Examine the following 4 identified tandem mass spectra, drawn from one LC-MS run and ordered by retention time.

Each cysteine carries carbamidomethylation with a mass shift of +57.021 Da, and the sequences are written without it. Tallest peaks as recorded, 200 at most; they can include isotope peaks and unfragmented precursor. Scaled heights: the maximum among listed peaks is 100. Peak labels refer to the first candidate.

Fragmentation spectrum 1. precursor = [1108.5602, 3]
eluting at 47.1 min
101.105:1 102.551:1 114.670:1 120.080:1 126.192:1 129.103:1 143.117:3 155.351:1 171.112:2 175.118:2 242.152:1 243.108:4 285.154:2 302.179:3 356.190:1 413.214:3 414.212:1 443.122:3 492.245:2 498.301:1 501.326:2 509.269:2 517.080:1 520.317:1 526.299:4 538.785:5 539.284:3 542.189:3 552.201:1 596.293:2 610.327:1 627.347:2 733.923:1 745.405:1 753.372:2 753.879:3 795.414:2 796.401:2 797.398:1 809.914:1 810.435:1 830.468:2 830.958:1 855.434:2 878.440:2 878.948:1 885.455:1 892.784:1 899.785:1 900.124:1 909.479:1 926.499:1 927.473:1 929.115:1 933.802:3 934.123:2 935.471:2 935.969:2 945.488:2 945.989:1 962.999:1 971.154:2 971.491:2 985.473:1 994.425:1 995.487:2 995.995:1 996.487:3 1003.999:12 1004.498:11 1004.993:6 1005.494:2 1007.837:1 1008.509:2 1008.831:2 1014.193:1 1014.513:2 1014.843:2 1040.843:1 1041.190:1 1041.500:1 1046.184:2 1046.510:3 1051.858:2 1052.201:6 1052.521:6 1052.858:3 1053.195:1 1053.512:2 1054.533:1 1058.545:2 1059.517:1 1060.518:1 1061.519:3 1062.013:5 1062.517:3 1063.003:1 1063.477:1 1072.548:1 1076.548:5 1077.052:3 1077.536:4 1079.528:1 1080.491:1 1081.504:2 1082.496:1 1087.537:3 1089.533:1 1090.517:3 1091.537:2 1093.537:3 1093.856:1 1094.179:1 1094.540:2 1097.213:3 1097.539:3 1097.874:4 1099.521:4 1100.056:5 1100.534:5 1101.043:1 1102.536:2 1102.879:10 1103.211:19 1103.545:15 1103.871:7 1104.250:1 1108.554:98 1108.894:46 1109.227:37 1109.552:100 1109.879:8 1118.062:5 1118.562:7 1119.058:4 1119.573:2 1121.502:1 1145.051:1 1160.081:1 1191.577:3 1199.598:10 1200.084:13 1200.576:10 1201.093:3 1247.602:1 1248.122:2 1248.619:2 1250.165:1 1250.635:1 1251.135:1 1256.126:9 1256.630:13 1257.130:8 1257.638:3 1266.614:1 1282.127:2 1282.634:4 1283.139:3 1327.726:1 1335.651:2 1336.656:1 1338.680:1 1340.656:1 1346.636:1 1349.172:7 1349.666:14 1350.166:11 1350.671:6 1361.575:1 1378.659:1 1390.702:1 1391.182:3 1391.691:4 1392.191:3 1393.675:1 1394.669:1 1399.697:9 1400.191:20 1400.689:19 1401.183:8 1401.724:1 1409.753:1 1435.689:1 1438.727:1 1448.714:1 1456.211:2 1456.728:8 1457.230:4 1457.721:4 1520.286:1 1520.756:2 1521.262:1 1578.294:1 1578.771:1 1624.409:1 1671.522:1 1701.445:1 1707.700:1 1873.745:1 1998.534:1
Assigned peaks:
175.12 → y1+
501.33 → y4+
1076.55 → y9+
538.79 → y9++
1191.58 → y10+
596.29 → y10++
753.37 → y13++
809.91 → y14++
878.44 → y15++
935.47 → y16++
1004.00 → y17++
1061.52 → y18++
1118.06 → y19++
1199.60 → y20++
1256.13 → y21++
1349.17 → y22++
1399.70 → y23++
1456.21 → y24++
1520.29 → y25++
1051.86 → y26+++
171.11 → b2+
285.15 → b3+
413.21 → b4+
526.30 → b5+
627.35 → b6+
926.50 → b8+
745.41 → y6-NH3+
1058.55 → y9-H2O+
1059.52 → y9-NH3+
995.49 → y17-NH3++
1052.52 → y18-H2O++
1247.60 → y21-NH3++
1340.66 → y22-NH3++
1390.70 → y23-H2O++
1391.18 → y23-NH3++
509.27 → b5-NH3+
610.33 → b6-NH3+
795.41 → b7-H2O+
796.40 → b7-NH3+
909.48 → b8-NH3+
1072.55 → b9-NH3+
1346.64 → b23-NH3++
143.12 → a2+
498.30 → a5+
1102.54 → p-H2O+++
1102.88 → p-NH3+++
1108.55 → p+++
242.15 → internal QL
243.11 → internal NQ
356.19 → internal LNQ
120.08 → F immonium
539.28 → y9++ 13C
753.88 → y13++ 13C
797.40 → b7-NH3+ 13C
878.95 → y15++ 13C
935.97 → y16++ 13C
996.00 → y17-NH3++ 13C
1004.50 → y17++ 13C
1004.99 → y17++ 13C2
1005.49 → y17++ 13C3
1060.52 → y9-NH3+ 13C
1062.01 → y18++ 13C
1062.52 → y18++ 13C2
1103.21 → p-NH3+++ 13C
1103.55 → p-NH3+++ 13C2
1103.87 → p-NH3+++ 13C3
1108.89 → p+++ 13C
1109.23 → p+++ 13C2
1109.55 → p+++ 13C3
1118.56 → y19++ 13C
1119.06 → y19++ 13C2
1256.63 → y21++ 13C
1257.13 → y21++ 13C2
1257.64 → y21++ 13C3
1349.67 → y22++ 13C
1350.17 → y22++ 13C2
1350.67 → y22++ 13C3
1391.69 → y23-NH3++ 13C
1392.19 → y23-NH3++ 13C2
1400.19 → y23++ 13C
1400.69 → y23++ 13C2
1401.18 → y23++ 13C3
What it could be:
1) GLNQLTWLYLDHNHISNIDENAFNGIRR: very high, 99%
Formula: C147H223N45O44
Precursor mass error: -0.2 ppm
Matched intensity: 72%
Precursor neutral mass: 3322.659 Da

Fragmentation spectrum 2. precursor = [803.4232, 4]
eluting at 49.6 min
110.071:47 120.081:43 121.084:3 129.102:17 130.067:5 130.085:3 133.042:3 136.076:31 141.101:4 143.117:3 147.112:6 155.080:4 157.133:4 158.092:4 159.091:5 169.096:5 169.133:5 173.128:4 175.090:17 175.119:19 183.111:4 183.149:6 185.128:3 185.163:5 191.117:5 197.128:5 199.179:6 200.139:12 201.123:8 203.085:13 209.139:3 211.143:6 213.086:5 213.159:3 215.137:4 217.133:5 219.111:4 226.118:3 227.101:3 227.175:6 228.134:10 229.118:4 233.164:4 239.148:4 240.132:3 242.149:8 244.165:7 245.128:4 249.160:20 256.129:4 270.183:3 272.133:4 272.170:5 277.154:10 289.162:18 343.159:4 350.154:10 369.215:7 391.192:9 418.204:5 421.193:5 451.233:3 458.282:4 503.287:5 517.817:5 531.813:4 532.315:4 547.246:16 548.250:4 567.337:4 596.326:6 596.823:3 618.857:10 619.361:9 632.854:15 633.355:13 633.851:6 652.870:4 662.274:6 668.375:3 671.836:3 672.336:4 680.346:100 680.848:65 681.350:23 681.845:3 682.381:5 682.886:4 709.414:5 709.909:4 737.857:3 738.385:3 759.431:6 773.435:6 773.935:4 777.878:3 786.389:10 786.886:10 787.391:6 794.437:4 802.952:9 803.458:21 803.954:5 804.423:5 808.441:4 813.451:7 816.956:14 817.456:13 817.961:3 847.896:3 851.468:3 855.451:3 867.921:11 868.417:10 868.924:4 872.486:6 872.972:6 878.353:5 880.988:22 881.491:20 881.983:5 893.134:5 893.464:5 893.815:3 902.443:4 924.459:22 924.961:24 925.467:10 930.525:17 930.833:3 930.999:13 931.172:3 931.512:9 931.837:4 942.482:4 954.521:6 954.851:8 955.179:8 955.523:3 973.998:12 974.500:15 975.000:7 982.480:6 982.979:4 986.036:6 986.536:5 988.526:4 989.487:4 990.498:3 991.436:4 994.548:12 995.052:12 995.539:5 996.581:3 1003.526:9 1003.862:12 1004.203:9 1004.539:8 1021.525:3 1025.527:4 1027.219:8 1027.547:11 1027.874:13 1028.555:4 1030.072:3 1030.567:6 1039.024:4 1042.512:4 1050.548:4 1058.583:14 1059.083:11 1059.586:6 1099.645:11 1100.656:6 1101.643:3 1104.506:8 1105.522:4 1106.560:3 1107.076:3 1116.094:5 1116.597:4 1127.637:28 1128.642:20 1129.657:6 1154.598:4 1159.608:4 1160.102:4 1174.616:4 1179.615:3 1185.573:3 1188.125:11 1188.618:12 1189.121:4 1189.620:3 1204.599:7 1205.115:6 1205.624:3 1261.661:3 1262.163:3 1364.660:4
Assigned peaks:
175.12 → y1+
289.16 → y2+
418.20 → y3+
547.25 → y4+
662.27 → y5+
878.35 → y7+
991.44 → y8+
1104.51 → y9+
680.35 → y11++
737.86 → y12++
786.39 → y13++
867.92 → y14++
924.46 → y15++
974.00 → y16++
1042.51 → y17++
1106.56 → y19++
1204.60 → y21++
855.45 → y22+++
893.13 → y23+++
930.83 → y24+++
954.52 → y25+++
1003.53 → y26+++
1027.22 → y27+++
203.09 → b2+
350.15 → b3+
421.19 → b4+
1127.64 → b11+
632.85 → b12++
682.38 → b13++
158.09 → y1-NH3+
272.13 → y2-NH3+
671.84 → y11-NH3++
777.88 → y13-NH3++
1101.64 → b20-H2O++
175.09 → a2+
1099.65 → a11+
157.13 → internal AL-CO
169.13 → internal PV-CO
173.13 → internal LS-CO
183.11 → internal LS-H2O
185.13 → internal AL
185.16 → internal VL-CO
191.12 → internal AF-CO
197.13 → internal PV
199.18 → internal LL-CO
201.12 → internal LS
213.09 → internal PD
213.16 → internal VL
219.11 → internal AF
227.18 → internal LL
228.13 → internal VGA
249.16 → internal LY-CO
277.15 → internal LY
110.07 → H immonium
120.08 → F immonium
136.08 → Y immonium
121.08 → F immonium 13C
548.25 → y4+ 13C
633.36 → b12++ 13C
633.85 → b12++ 13C2
672.34 → y11-NH3++ 13C
680.85 → y11++ 13C
681.35 → y11++ 13C2
681.85 → y11++ 13C3
682.89 → b13++ 13C
786.89 → y13++ 13C
787.39 → y13++ 13C2
868.42 → y14++ 13C
868.92 → y14++ 13C2
893.46 → y23+++ 13C
924.96 → y15++ 13C
925.47 → y15++ 13C2
931.17 → y24+++ 13C
931.51 → y24+++ 13C2
954.85 → y25+++ 13C
955.18 → y25+++ 13C2
974.50 → y16++ 13C
975.00 → y16++ 13C2
1003.86 → y26+++ 13C
1004.20 → y26+++ 13C2
1004.54 → y26+++ 13C3
1027.55 → y27+++ 13C
1027.87 → y27+++ 13C2
1100.66 → a11+ 13C
1128.64 → b11+ 13C
What it could be:
1) MAFALLRPVGAHVLYPDVRLLSEDEENR: very high, 99%
Formula: C143H228N40O42S
Precursor mass error: -0.6 ppm
Matched intensity: 59%
Precursor neutral mass: 3209.664 Da

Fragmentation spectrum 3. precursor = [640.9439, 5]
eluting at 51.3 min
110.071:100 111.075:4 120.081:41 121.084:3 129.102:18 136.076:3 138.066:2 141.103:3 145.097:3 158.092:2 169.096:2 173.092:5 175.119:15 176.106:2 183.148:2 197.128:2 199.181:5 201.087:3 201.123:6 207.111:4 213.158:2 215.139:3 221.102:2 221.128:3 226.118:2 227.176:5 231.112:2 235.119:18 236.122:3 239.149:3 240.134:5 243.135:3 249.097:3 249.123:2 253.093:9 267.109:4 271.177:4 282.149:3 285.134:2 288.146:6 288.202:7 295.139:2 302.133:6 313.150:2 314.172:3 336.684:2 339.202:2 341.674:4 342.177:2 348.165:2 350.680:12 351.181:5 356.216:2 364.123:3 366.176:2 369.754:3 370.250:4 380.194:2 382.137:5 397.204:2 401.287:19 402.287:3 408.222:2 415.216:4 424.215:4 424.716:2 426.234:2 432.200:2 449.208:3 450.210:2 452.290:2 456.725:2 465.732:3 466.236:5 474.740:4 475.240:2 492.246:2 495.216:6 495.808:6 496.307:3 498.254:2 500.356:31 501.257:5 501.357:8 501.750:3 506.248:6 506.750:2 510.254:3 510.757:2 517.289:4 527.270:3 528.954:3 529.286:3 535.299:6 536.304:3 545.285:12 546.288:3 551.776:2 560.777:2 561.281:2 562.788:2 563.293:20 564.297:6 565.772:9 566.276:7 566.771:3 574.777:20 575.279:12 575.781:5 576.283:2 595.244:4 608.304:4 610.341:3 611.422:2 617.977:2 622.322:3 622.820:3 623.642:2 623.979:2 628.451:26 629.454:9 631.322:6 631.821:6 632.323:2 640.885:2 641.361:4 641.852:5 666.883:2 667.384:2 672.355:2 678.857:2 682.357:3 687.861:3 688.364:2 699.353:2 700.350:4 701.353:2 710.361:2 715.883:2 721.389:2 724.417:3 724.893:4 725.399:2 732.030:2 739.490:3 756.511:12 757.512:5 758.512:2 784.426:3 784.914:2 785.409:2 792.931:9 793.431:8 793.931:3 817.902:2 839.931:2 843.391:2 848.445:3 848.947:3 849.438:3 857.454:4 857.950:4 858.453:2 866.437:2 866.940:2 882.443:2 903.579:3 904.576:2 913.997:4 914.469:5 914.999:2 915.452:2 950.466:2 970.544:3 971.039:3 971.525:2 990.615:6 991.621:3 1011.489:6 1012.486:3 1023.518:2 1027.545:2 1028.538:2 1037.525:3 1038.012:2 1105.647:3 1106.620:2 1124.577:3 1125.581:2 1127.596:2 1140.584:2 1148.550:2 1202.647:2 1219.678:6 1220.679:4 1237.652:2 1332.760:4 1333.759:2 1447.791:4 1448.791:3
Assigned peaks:
175.12 → y1+
288.20 → y2+
401.29 → y3+
500.36 → y4+
628.45 → y5+
756.51 → y6+
903.58 → y7+
452.29 → y7++
990.62 → y8+
495.81 → y8++
1105.65 → y9+
1219.68 → y10+
610.34 → y10++
1332.76 → y11+
666.88 → y11++
1447.79 → y12+
792.93 → y13++
528.95 → y13+++
857.45 → y14++
914.00 → y15++
970.54 → y16++
235.12 → b2+
563.29 → b6+
282.15 → b6++
700.35 → b7+
350.68 → b7++
424.22 → b8++
474.74 → b9++
510.25 → b10++
1148.55 → b11+
574.78 → b11++
631.32 → b12++
687.86 → b13++
623.64 → b17+++
699.35 → b19+++
158.09 → y1-NH3+
271.18 → y2-NH3+
611.42 → y5-NH3+
739.49 → y6-NH3+
370.25 → y6-NH3++
1202.65 → y10-NH3+
715.88 → y12-NH3++
784.43 → y13-NH3++
848.45 → y14-H2O++
288.15 → b3-H2O+
432.20 → b5-H2O+
545.29 → b6-H2O+
341.67 → b7-H2O++
415.22 → b8-H2O++
465.73 → b9-H2O++
501.26 → b10-H2O++
565.77 → b11-H2O++
622.32 → b12-H2O++
678.86 → b13-H2O++
535.30 → a6+
672.36 → a7+
141.10 → internal PA-CO
145.10 → internal TA-CO
169.10 → internal PA
173.09 → internal TA
199.18 → internal IL-CO
201.09 → internal AE
201.12 → internal SL
213.16 → internal VI
215.14 → internal EI-CO
221.13 → internal FT-CO
226.12 → internal PAG
227.18 → internal IL
231.11 → internal FT-H2O
243.14 → internal EI
249.10 → internal EH-H2O
249.12 → internal FT
253.09 → internal HD
267.11 → internal EH
285.13 → internal HF
302.13 → internal TAE
313.15 → internal PAGS
314.17 → internal AEI
356.22 → internal EIL
364.12 → internal EHD-H2O
366.18 → internal HDI
380.19 → internal LEH
382.14 → internal EHD
426.23 → internal PAGSL
495.22 → internal LEHD
110.07 → H immonium
120.08 → F immonium
111.08 → H immonium 13C
121.08 → F immonium 13C
236.12 → b2+ 13C
342.18 → b7-H2O++ 13C
351.18 → b7++ 13C
402.29 → y3+ 13C
424.72 → b8++ 13C
475.24 → b9++ 13C
496.31 → y8++ 13C
501.36 → y4+ 13C
510.76 → b10++ 13C
529.29 → y13+++ 13C
536.30 → a6+ 13C
546.29 → b6-H2O+ 13C
564.30 → b6+ 13C
566.28 → b11-H2O++ 13C
575.28 → b11++ 13C
575.78 → b11++ 13C2
576.28 → b11++ 13C3
622.82 → b12-H2O++ 13C
623.98 → b17+++ 13C
629.45 → y5+ 13C
631.82 → b12++ 13C
632.32 → b12++ 13C2
667.38 → y11++ 13C
688.36 → b13++ 13C
701.35 → b7+ 13C
757.51 → y6+ 13C
758.51 → y6+ 13C2
793.43 → y13++ 13C
793.93 → y13++ 13C2
848.95 → y14-H2O++ 13C
857.95 → y14++ 13C
858.45 → y14++ 13C2
904.58 → y7+ 13C
971.04 → y16++ 13C
991.62 → y8+ 13C
1220.68 → y10+ 13C
1333.76 → y11+ 13C
1448.79 → y12+ 13C
What it could be:
1) HPAGSLHFTAEILLEHDINDSFQKVILR: very high, 99%
Formula: C145H226N40O42
Precursor mass error: +1.6 ppm
Matched intensity: 79%
Precursor neutral mass: 3199.683 Da

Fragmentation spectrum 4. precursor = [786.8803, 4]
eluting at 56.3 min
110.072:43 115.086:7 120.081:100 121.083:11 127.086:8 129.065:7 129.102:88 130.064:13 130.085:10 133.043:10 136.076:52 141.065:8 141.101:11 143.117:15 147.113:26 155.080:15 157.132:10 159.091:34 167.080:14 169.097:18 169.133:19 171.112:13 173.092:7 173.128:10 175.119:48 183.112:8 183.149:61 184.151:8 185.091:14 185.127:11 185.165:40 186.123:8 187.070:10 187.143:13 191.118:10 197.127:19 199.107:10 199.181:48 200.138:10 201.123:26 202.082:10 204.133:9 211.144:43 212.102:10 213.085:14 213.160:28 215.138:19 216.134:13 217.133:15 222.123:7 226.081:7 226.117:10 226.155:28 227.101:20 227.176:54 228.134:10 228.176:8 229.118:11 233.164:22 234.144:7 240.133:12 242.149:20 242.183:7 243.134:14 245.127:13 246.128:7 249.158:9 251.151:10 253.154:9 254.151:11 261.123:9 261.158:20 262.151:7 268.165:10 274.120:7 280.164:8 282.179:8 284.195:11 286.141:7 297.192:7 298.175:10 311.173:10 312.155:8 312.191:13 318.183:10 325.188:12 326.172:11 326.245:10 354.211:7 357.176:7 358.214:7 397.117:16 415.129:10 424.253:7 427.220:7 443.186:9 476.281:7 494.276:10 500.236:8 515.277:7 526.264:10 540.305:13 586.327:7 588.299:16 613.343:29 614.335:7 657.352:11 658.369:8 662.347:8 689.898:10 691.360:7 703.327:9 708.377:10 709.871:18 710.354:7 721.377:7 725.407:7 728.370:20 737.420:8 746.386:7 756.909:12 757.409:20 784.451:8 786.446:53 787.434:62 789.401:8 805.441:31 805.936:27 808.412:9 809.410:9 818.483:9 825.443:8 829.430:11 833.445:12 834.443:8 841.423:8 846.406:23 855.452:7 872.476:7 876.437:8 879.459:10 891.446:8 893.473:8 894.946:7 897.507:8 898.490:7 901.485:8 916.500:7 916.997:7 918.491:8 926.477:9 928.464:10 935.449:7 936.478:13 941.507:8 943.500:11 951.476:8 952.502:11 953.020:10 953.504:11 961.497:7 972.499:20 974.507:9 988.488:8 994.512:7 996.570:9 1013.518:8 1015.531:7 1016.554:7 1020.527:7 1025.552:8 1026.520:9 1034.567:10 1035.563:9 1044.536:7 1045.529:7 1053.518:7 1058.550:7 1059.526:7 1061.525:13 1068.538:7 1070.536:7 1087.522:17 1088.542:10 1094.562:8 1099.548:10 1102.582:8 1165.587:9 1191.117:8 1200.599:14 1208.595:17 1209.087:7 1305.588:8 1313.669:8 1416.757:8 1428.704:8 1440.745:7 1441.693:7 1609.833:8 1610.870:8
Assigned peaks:
175.12 → y1+
476.28 → y4+
613.34 → y5+
728.37 → y6+
972.50 → y8+
1087.52 → y9+
1200.60 → y10+
1313.67 → y11+
657.35 → y11++
1428.70 → y12+
829.43 → y14++
943.50 → y16++
1094.56 → y19++
1208.60 → y21++
187.07 → b2+
358.21 → y3-NH3+
298.18 → y5-H2O++
710.35 → y6-H2O+
110.07 → H immonium
1209.09 → y21++ 13C
What it could be:
1) ADSNMPLNNSSQEVTKDLLDMIDHTSIR: high, 90%
Formula: C129H214N38O49S2
Precursor mass error: +1.8 ppm
Matched intensity: 12%
Precursor neutral mass: 3143.492 Da

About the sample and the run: Experimental condition: run type: standard. MS/MS fragmentation: HCD. The peptides are synthetic standards.